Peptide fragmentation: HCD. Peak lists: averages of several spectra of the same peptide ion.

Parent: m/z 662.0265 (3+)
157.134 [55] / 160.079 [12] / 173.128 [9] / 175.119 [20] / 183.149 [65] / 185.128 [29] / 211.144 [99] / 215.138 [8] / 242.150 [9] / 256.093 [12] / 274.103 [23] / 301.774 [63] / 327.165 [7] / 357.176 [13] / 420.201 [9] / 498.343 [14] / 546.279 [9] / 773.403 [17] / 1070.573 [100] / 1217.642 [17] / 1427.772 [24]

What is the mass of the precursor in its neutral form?
Neutral mass: 1983.058 Da; formula: (m/z − 1.00728) × 3.

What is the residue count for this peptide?
Residue count: 18.

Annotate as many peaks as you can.
157.13 (a2), 175.12 (y1), 183.15 (PL-CO internal), 185.13 (b2), 211.14 (PL internal), 242.15 (b3), 256.09 (GDT-H2O internal), 274.10 (GDT internal), 357.18 (b4), 546.28 (y4), 773.40 (y6), 1070.57 (y9), 1217.64 (y10), 1427.77 (y12)

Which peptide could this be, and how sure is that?
ALGDTVPLFPSLNLHYAR
How sure: 99%

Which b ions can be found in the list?
b2, b3 and b4.